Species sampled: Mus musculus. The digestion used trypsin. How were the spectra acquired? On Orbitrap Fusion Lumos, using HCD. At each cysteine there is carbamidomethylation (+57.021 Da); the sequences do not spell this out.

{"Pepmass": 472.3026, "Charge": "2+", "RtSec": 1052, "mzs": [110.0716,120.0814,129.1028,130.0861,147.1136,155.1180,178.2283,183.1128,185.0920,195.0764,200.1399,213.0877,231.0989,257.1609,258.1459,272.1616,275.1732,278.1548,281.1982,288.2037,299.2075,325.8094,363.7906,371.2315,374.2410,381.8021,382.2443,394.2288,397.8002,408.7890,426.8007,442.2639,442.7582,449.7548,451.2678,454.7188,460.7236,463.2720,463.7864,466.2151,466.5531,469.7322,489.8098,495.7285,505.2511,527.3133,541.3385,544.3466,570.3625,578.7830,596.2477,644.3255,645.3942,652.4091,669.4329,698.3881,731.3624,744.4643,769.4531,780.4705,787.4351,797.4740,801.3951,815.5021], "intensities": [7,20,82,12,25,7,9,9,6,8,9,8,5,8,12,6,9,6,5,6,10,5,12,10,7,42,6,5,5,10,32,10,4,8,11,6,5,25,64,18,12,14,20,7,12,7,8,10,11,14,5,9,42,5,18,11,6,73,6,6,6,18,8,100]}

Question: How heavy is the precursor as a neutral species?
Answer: 942.591 Da, i.e. (m/z − 1.00728) × 2.

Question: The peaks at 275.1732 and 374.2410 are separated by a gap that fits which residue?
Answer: The observed gap, 99.0678, agrees with the residue mass of valine (V), 99.0684.

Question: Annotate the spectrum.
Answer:
y1-H2O	129.1028
y1-NH3	130.0861
y1	147.1136
b2-NH3	183.1128
b2	200.1399
y2-H2O	257.1609
y2-NH3	258.1459
int SAI	272.1616
y2	275.1732
b3-H2O	281.1982
b3	299.2075
int VSAI	371.2315
y3	374.2410
prec-NH3 2+	463.7864
y5-NH3	541.3385
b6	570.3625
y6	645.3942
b7-NH3	652.4091
b7	669.4329
y7	744.4643
b8-NH3	780.4705
y8	815.5021

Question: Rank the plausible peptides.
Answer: KAVSAIVQK
Probability: 99%
Could also be: -

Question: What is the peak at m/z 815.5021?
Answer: That peak, m/z 815.5021, is y8: the last 8 residues (AVSAIVQK), charge 1+.

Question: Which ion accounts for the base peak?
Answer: At m/z 815.5021 the ion is y8, which denotes the last 8 residues (AVSAIVQK), charge 1+.

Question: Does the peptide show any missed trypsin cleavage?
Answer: Missed after K1; count 1.

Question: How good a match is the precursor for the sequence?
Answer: Taking 472.3004 as the calculated m/z, the error equals +4.7 ppm.